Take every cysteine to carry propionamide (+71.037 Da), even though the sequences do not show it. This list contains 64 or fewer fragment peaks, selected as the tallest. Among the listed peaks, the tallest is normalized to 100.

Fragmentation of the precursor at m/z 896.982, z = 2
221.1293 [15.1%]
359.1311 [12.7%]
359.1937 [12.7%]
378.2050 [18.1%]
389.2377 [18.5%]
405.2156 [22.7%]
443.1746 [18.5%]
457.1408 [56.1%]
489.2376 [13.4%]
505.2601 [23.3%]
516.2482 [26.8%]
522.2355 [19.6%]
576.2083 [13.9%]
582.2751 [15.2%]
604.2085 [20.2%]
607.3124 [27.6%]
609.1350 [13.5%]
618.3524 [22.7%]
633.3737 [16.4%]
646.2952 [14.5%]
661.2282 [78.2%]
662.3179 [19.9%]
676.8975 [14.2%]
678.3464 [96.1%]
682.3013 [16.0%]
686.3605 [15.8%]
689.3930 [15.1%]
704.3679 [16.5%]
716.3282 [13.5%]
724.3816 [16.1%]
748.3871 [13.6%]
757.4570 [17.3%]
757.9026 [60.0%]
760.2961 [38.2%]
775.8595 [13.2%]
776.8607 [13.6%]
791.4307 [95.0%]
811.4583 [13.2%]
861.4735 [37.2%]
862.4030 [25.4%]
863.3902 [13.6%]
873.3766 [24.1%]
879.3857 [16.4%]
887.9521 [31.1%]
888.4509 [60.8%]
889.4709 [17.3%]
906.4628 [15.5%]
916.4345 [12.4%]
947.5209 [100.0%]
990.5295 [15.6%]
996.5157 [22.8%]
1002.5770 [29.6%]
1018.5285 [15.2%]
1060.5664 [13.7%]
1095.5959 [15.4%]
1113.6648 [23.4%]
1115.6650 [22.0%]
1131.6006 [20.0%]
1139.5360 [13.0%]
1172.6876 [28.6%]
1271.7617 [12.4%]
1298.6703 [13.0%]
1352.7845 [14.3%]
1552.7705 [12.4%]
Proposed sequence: CPSYVGITGILLQETK
ID confidence: 0.90
Alternatives: -
Modified residues: only the fixed ones
Molecular formula: C80H133N19O25S
Explained intensity: 13%
Organism: Homo sapiens
Residues the ladder does not order: C1-Y4, T8-L11, Q13-K16
Peak annotations: y4 (505.2601); y5 (618.3524); y9 (1002.5770); y10 (1115.6650); y11 (1172.6876); y12 (1271.7617); y3-H2O (359.1937); precursor-NH3^2+ (888.4509)

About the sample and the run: The biological material was derived from Homo sapiens. Experimental condition: material: cerebral cortex; clinical group: chronic traumatic encephalopathy; extract: sarkosyl-insoluble fraction. The digest was prepared with trypsin. Spectra from timsTOF Pro.